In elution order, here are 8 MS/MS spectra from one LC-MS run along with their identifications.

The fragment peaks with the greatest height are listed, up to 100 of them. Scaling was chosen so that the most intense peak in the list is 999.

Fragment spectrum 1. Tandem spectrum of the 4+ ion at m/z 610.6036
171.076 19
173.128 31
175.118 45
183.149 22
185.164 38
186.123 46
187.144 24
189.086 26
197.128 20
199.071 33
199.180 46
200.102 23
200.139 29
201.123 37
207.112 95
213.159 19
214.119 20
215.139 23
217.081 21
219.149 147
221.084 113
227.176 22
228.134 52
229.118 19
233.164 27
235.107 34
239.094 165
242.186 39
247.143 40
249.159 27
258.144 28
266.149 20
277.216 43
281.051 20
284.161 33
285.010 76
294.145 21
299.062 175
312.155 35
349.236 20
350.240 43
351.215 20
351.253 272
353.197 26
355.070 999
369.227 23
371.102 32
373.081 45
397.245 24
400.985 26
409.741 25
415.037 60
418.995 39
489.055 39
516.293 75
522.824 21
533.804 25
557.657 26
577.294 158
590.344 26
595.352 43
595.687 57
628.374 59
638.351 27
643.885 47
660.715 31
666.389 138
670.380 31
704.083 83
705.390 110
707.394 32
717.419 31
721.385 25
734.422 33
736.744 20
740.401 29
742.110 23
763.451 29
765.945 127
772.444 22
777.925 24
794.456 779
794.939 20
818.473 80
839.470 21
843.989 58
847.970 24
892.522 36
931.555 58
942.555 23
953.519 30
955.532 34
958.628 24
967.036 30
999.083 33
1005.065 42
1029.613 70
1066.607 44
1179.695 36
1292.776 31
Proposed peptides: {"ESILNVLQRDQVLIIKGATGSGK": "99%"}
Backbone bonds with an ion: 11 of 22 | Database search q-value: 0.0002
Fragment ions: 577.294 y_7 | 666.389 y_19^3+ | 705.390 y_8 | 704.083 y_20^3+ | 818.473 y_9 | 628.374 y_18^3+ | 931.555 y_10 | 595.687 y_17^3+ isotope | 186.123 y_2-H2O | 1066.607 b_20-NH3^2+ | 595.352 y_17^3+ | 892.522 y_17^2+ | 312.155 b_3-H2O | 199.071 b_2-H2O | 999.083 y_19^2+ | 638.351 b_6-H2O | 189.086 a_2 | 353.197 y_8^2+ | 557.657 y_16^3+ | 409.741 y_9^2+ | 522.824 y_11^2+ | 217.081 b_2

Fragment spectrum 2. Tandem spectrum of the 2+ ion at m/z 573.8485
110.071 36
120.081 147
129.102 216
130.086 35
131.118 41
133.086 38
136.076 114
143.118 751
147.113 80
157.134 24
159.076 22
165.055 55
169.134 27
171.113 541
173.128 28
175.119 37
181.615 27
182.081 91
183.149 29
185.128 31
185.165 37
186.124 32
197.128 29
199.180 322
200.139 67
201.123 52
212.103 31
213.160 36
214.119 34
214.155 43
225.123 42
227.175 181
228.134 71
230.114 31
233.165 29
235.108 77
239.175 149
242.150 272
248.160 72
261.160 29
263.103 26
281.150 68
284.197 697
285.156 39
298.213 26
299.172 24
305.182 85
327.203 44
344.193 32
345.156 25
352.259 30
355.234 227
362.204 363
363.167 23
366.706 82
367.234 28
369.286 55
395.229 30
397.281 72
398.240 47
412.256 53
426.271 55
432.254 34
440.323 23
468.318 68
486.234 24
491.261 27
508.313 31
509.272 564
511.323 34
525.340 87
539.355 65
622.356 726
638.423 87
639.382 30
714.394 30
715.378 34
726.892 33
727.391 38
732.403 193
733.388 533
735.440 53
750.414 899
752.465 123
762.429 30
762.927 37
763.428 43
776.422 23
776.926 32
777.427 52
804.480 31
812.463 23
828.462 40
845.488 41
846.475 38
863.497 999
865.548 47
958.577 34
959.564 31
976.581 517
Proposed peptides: {"GILLQLFGGTK": "99%"}
Backbone bonds with an ion: 9 of 10 | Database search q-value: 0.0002
Fragment ions: 863.497 y_8 | 750.414 y_7 | 143.118 a_2 | 622.356 y_6 | 284.197 b_3 | 509.272 y_5 | 171.113 b_2 | 733.388 y_7-NH3 | 976.581 y_9 | 362.204 y_4 | 199.180 int. IL-CO | 242.150 int. LQ | 355.234 int. LLQ | 129.102 y_1-H2O | 732.403 y_7-H2O | 227.175 int. IL | 120.081 imm(F) | 638.423 b_6 | 525.340 b_5 | 305.182 y_3 | 366.706 y_7-H2O^2+ | 147.113 y_1 | 397.281 b_4 | 248.160 y_2 | 468.318 int. ILLQ | 369.286 a_4 | 214.155 int. LQ-CO | 845.488 y_8-H2O | 846.475 y_8-NH3 | 130.086 y_1-NH3 | 958.577 y_9-H2O | 432.254 y_8^2+ | 344.193 y_4-H2O | 508.313 b_5-NH3 | 959.564 y_9-NH3 | 261.160 int. LF | 233.165 int. LF-CO | 491.261 y_5-H2O | 363.167 int. FGGT | 159.076 int. GT

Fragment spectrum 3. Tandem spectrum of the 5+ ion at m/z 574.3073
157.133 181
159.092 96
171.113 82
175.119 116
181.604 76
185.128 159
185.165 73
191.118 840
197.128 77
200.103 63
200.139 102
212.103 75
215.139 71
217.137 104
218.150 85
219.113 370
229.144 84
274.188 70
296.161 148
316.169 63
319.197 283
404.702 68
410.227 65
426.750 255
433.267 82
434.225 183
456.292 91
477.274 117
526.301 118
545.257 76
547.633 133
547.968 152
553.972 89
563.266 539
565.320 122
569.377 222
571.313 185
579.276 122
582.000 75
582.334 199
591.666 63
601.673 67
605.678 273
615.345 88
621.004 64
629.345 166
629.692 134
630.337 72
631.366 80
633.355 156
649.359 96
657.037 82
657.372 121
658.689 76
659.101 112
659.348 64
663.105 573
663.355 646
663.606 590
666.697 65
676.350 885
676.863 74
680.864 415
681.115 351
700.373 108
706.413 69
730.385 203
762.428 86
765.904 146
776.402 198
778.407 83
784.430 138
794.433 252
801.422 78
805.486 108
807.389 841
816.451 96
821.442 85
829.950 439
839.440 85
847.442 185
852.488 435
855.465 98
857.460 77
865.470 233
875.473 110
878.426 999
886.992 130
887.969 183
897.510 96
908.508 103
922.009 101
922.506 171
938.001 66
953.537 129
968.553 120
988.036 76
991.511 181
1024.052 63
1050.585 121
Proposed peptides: {"FASTRVGQFVIERADKALAMIEDTAK": "90%"}
Backbone bonds with an ion: 12 of 25 | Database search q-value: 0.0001
Fragment ions: 878.426 y_8 | 676.350 y_6 | 807.389 y_7 | 191.118 a_2 | 563.266 y_5 | 219.113 b_2 | 319.197 y_3 | 847.442 b_8 | 887.969 y_16^2+ | 434.225 y_4 | 991.511 y_9 | 200.139 y_2-H2O | 839.440 b_15^2+ | 218.150 y_2 | 545.257 y_5-H2O | 659.348 b_12-H2O^2+ | 316.169 int. LAM

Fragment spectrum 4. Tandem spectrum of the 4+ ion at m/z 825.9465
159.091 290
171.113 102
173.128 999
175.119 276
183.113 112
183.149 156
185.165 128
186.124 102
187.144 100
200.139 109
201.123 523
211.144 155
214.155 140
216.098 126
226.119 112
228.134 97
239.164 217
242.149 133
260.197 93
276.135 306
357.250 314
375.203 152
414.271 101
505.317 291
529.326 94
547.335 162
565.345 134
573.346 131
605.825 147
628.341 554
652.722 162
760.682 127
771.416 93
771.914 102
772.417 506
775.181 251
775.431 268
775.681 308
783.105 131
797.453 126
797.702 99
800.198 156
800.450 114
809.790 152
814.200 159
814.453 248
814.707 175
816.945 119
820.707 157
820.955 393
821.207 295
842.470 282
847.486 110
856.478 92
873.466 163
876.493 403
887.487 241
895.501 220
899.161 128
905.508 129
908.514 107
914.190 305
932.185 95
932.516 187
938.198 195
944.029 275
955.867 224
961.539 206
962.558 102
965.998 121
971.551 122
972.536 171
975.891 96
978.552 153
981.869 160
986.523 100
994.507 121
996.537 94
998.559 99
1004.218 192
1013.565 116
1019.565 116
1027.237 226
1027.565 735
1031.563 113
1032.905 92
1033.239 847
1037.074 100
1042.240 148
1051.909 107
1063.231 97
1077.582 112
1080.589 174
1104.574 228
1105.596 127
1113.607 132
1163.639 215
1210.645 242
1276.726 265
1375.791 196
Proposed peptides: {"LPGVRVNANGYSWLQQC[Carbamidomethyl]LIGREATFLPLK": "90%"}
Backbone bonds with an ion: 9 of 28 | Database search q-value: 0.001
Fragment ions: 357.250 y_3 | 159.091 imm(W) | 944.029 y_16^2+ | 814.453 y_14-H2O^2+ | 1210.645 b_12-H2O | 887.487 y_15^2+ | 1080.589 y_18^2+ | 183.149 a_2 | 211.144 b_2 | 978.552 b_10 | 605.825 b_12-H2O^2+ | 1037.074 y_17^2+ | 1063.231 y_28^3+ | 260.197 y_2

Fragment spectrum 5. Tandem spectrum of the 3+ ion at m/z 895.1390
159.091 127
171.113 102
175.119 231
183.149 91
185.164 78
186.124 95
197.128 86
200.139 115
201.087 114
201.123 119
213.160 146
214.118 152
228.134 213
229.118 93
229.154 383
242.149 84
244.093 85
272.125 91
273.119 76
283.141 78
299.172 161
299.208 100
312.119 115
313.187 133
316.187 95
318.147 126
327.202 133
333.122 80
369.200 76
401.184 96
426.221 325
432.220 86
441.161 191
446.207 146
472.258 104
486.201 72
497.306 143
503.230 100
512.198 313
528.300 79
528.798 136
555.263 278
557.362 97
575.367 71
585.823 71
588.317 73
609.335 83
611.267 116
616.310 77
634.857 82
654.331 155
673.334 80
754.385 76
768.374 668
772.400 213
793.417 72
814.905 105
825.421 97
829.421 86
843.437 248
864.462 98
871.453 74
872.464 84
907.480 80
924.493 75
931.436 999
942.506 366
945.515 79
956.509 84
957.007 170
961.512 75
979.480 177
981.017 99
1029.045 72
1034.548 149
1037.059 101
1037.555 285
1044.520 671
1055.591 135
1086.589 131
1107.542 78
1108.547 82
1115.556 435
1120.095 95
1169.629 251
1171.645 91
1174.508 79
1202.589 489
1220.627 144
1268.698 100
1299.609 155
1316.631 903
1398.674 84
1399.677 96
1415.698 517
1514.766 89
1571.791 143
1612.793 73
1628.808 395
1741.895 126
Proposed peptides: {"IGQM[Oxidation]GLGVAVLGGVVNSALYNVEGGHR": "99%"}
Backbone bonds with an ion: 24 of 26 | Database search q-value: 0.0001
Fragment ions: 931.436 y_8 | 1316.631 y_12 | 1044.520 y_9 | 768.374 y_7 | 1415.698 y_13 | 1202.589 y_11 | 1115.556 y_10 | 1628.808 y_16 | 942.506 b_10 | 426.221 y_4 | 555.263 y_5 | 1169.629 b_13 | 843.437 b_9 | 175.119 y_1 | 228.134 int. GLG | 772.400 b_8 | 957.007 y_19^2+ isotope | 299.172 b_3 | 1299.609 y_12-NH3 | 654.331 y_6 | 214.118 int. VN | 1034.548 y_21^2+ | 446.207 b_4 | 213.160 int. VL | 1571.791 y_15 | 1055.591 b_11 | 327.202 int. GLGV | 313.187 int. VVN | 1741.895 y_17 | 318.147 int. M[Oxidation]GL | 201.123 int. VE-CO | 814.905 y_16^2+ | 171.113 b_2 | 1268.698 b_14 | 503.230 b_5 | 825.421 b_9-H2O | 1399.677 y_13-NH3 isotope | 186.124 int. VN-CO | 229.118 int. VE | 1514.766 y_14 | 244.093 int. EGG | 1398.674 y_13-NH3 | 956.509 y_19^2+ | 609.335 b_7-CH4SO | 333.122 int. GQM[Oxidation] | 673.334 b_7 | 185.164 int. VL-CO | 616.310 b_6 | 369.200 y_3 | 754.385 b_8-H2O | 273.119 int. NSA | 924.493 b_10-H2O | 871.453 y_17^2+ | 588.317 a_6 | 486.201 b_5-NH3

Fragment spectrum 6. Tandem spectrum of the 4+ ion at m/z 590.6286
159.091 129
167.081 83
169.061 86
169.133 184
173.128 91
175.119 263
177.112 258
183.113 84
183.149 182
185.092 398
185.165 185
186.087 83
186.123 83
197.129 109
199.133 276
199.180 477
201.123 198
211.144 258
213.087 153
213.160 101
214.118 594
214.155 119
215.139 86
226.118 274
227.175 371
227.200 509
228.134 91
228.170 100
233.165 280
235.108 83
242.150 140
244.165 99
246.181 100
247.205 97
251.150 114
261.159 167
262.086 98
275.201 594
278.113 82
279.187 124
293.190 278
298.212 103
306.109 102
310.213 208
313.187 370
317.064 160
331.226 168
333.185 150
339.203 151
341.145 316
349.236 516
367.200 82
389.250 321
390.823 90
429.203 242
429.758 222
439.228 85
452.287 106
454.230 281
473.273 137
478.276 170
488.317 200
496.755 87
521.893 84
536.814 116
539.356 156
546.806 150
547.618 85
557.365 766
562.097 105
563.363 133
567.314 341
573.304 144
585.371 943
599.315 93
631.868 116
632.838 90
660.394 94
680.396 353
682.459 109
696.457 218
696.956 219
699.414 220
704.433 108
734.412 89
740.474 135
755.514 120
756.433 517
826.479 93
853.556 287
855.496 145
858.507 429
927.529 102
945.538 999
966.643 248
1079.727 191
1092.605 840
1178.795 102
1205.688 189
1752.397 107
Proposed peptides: {"VNVLLSRAKALLILVGNPVTLR": "99%"}
Backbone bonds with an ion: 11 of 21 | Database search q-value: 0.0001
Fragment ions: 585.371 y_5 | 214.118 b_2 | 756.433 y_7 | 313.187 b_3 | 389.250 y_3 | 293.190 y_5^2+ | 175.119 y_1 | 699.414 y_6 | 696.956 b_13^2+ isotope | 696.457 b_13^2+ | 488.317 y_4 | 539.356 b_5 | 855.496 y_8 | 186.123 a_2

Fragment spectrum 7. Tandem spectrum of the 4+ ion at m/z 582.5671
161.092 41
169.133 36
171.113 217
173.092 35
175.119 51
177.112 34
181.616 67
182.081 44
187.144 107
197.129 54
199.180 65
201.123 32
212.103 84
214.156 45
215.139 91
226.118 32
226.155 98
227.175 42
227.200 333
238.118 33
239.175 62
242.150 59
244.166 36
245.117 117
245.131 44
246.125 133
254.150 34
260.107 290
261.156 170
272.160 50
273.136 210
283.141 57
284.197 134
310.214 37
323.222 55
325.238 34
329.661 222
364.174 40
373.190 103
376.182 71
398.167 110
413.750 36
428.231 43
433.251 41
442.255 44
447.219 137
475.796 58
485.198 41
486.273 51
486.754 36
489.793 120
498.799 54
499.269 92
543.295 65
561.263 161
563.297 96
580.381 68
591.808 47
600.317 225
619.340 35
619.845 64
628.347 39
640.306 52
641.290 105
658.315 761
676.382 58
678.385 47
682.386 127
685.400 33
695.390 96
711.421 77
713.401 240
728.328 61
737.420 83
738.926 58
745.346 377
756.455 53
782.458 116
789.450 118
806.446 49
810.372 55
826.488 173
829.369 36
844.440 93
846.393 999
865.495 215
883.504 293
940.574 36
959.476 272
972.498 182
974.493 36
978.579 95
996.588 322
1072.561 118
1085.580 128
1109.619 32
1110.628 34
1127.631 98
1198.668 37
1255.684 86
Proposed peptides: {"GILPKAMATIMQIITSPNADNK": "99%"}
Backbone bonds with an ion: 17 of 21 | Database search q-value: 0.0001
Fragment ions: 846.393 y_8 | 658.315 y_6 | 745.346 y_7 | 996.588 b_10 | 883.504 b_9 | 260.107 int. MQ | 959.476 y_9 | 600.317 int. PKAMAT | 329.661 y_6^2+ | 171.113 b_2 | 865.495 b_9-H2O | 261.156 y_2 | 561.263 y_5 | 447.219 y_4 | 284.197 b_3 | 489.793 b_10-H2O^2+ | 1072.561 y_10 | 782.458 b_8 | 398.167 int. PNAD | 187.144 int. TI-CO | 641.290 y_6-NH3 | 373.190 int. IMQ | 226.155 int. PK | 1127.631 b_11 | 978.579 b_10-H2O | 499.269 int. PKAMA | 215.139 int. TI | 1255.684 b_12 | 212.103 int. PN | 711.421 b_7 | 376.182 y_3 | 580.381 b_6 | 199.180 int. IL-CO | 242.150 int. QI | 676.382 b_13-NH3^2+ | 283.141 int. PNA | 498.799 b_10^2+ | 197.129 int. TI-H2O | 640.306 y_6-H2O | 486.273 int. IMQI | 591.808 y_11-H2O^2+ | 214.156 int. QI-CO | 245.131 int. IM | 442.255 b_9^2+ | 428.231 int. PKAM | 227.175 int. IL | 433.251 b_9-H2O^2+ | 364.174 y_7-H2O^2+ | 628.347 b_12^2+ | 829.369 y_8-NH3 | 173.092 int. AT | 619.340 b_12-H2O^2+ | 1110.628 b_11-H2O isotope | 1109.619 b_11-H2O

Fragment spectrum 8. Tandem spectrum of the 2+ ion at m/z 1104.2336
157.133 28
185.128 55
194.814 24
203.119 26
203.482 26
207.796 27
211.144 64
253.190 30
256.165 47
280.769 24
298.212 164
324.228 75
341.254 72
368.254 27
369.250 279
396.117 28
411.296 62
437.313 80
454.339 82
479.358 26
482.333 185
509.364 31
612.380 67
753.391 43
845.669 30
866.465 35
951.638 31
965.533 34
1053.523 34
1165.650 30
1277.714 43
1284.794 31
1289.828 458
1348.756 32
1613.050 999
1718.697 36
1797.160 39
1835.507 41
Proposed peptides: {"LALLAIPLIPLQLILPLAVGR": "90%"}
Backbone bonds with an ion: 8 of 20 | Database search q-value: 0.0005
Fragment ions: 1613.050 y_15 | 1289.828 y_12 | 369.250 int. ALLA | 482.333 b_5 | 298.212 b_3 | 454.339 a_5 | 437.313 int. IPLI | 324.228 int. IPL | 612.380 y_6 | 211.144 int. IP | 411.296 b_4 | 185.128 b_2 | 1797.160 y_17 | 951.638 y_9 | 157.133 a_2

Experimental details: Sample species: Drosophila melanogaster. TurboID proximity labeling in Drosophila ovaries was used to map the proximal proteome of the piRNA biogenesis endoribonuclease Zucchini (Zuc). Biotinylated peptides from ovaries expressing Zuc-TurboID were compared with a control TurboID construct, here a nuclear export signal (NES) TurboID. Experimental condition: material: ovary; genotype: transgenic Zucchini-TurboID; treatment: bait: Zucchini-TurboID; extract: streptavidin-enriched biotinylated peptides. The proteins were cleaved with trypsin. The measurements used Orbitrap Eclipse as the mass spectrometer and HCD for fragmentation.